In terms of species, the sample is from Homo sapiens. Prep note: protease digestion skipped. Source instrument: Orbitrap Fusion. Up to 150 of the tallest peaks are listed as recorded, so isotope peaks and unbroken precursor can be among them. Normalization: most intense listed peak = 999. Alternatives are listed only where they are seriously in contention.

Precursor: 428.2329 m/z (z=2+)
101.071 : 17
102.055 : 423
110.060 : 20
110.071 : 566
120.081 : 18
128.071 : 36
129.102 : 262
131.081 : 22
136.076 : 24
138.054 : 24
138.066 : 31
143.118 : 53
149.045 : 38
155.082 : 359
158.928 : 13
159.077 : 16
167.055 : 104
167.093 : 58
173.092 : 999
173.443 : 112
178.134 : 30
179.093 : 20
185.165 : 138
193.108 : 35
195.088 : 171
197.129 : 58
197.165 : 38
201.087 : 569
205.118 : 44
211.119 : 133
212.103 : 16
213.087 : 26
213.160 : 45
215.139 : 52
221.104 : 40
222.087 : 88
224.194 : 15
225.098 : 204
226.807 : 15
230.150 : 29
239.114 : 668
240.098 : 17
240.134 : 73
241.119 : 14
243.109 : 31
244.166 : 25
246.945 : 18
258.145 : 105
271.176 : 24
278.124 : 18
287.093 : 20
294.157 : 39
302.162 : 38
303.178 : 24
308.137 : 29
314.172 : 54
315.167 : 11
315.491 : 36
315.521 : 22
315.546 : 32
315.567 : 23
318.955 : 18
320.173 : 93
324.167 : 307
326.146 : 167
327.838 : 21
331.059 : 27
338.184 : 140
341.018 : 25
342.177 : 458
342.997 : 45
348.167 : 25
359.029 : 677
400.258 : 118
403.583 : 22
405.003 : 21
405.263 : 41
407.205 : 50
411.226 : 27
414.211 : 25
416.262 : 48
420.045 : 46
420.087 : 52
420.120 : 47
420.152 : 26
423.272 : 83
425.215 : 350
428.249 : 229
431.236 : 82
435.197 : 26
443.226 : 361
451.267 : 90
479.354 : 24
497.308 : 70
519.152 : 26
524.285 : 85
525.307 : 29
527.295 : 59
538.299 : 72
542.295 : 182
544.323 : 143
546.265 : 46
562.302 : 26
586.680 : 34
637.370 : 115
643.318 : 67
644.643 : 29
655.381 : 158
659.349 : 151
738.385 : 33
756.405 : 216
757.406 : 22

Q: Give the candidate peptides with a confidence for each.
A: AELVTHSV
Conf.: firm, 99%

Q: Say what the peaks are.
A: {"173.092": "a2", "201.087": "b2", "110.071": "Imm-H", "342.177": "y3", "102.055": "Imm-E", "443.226": "y4", "425.215": "y4-H2O", "324.167": "y3-H2O", "542.295": "y5", "326.146": "internal THS", "655.381": "y6", "338.184": "internal VTH", "637.370": "y6-H2O", "320.173": "internal VTH-H2O", "451.267": "internal LVTH", "524.285": "y5-H2O", "314.172": "b3", "205.118": "y2", "738.385": "b7", "308.137": "internal THS-H2O"}

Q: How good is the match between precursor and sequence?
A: Taking 428.2322 as the calculated m/z, the error equals +1.7 ppm.

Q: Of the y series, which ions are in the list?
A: y2, y3, y4, y5 and y6.

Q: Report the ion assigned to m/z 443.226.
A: m/z 443.226 is due to y4, that is, the last 4 residues (THSV), charge 1+.

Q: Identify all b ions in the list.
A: b2, b3 and b7.